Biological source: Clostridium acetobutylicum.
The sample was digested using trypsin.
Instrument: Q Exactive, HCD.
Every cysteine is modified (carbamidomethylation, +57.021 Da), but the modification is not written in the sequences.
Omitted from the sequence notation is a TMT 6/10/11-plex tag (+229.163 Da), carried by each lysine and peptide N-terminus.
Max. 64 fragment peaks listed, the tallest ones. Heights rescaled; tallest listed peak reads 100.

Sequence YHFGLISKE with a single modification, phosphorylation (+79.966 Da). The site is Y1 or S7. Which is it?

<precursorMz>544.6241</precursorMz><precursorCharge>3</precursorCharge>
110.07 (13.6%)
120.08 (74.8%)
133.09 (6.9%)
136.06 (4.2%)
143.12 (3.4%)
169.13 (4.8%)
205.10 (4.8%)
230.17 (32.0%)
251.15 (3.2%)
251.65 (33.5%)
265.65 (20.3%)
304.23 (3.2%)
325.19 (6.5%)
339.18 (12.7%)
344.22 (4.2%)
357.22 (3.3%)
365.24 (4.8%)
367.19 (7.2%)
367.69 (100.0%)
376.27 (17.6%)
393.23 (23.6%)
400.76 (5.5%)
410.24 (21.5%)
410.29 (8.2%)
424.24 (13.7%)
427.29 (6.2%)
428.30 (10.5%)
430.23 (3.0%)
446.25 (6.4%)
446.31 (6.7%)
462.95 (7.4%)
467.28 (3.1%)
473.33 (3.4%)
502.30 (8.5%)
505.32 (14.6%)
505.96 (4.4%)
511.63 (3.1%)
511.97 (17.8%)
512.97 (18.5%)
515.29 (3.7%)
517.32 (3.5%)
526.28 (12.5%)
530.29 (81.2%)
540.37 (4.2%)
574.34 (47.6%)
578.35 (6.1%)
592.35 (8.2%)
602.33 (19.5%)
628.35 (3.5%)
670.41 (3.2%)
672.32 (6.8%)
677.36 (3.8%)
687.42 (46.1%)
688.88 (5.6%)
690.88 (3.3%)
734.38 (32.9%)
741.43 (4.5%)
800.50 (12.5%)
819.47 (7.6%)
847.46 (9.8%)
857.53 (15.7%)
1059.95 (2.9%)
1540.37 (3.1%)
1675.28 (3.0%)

Ion evidence (b4^2 at 367.69, b1 at 393.23 and b2 at 530.29) fits S7, not Y1. The modification resides on S7; written in full, YHFGLIS[+79.9663]KE.

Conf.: 99%
Identified fragments: {"505.32": "y2", "672.32": "y3", "393.23": "b1", "530.29": "b2", "265.65": "b2^2", "677.36": "b3", "339.18": "b3^2", "734.38": "b4", "367.69": "b4^2", "847.46": "b5", "424.24": "b5^2", "574.34": "y3-H3PO4", "687.42": "y4-H3PO4", "344.22": "y4-H3PO4^2", "800.50": "y5-H3PO4", "400.76": "y5-H3PO4^2", "857.53": "y6-H3PO4", "515.29": "b7-H3PO4^2", "365.24": "a1", "502.30": "a2", "819.47": "a5", "511.97": "p-H3PO4^3", "205.10": "int. FG", "110.07": "imm H", "120.08": "imm F", "230.17": "cleaved tag"}